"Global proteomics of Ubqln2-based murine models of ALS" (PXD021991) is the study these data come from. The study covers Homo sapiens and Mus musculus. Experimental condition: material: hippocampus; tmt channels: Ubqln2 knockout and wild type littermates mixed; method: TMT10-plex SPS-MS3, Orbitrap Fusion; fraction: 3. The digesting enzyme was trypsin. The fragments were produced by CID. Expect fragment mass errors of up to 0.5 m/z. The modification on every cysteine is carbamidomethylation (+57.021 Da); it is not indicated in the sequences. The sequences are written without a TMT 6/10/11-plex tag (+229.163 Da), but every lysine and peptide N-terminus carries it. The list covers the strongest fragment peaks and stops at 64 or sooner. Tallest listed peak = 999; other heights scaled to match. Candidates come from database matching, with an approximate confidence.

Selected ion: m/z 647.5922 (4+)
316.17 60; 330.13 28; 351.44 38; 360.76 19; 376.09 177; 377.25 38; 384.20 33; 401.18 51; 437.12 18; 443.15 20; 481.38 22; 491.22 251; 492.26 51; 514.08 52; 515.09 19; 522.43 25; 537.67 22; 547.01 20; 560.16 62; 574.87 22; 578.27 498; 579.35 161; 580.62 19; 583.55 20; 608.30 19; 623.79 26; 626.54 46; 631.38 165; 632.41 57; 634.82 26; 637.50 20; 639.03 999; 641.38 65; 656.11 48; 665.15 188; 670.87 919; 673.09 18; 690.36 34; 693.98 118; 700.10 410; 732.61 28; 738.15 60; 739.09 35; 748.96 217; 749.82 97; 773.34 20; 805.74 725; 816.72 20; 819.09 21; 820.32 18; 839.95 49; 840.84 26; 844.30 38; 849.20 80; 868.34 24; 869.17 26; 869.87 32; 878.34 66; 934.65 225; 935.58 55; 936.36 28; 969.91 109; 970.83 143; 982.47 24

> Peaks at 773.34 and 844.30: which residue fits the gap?
The spacing comes out at 70.96. That corresponds to alanine (A), residue mass 71.04.

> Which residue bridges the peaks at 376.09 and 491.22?
Gap of 115.13 observed, consistent with residue mass 115.03 for aspartate (D).

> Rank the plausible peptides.
ITAEEAISHEWISGNAASDK (0.99)

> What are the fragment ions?
376.09 y1 | 377.25 y1 13C | 491.22 y2 | 492.26 y2 13C | 578.27 y3 | 579.35 y3 13C | 631.38 y4-H2O | 632.41 y4-H2O 13C | 639.03 y10^2+ | 748.96 b11^2+ | 773.34 b5 | 805.74 b12^2+ | 844.30 b6 | 934.65 b15^2+ | 969.91 b16^2+

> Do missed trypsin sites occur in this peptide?
No.

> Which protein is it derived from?
CaM kinase-like vesicle-associated protein (CAMKV, Q8NCB2, Homo sapiens), residues 275 to 294 (not unique: other genes encoding it, 1).

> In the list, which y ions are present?
y1, y2, y3 and y10.

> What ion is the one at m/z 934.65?
The ion at m/z 934.65 is b15^2+, corresponding to the first 15 residues (ITAEEAISHEWISGN), charge 2+.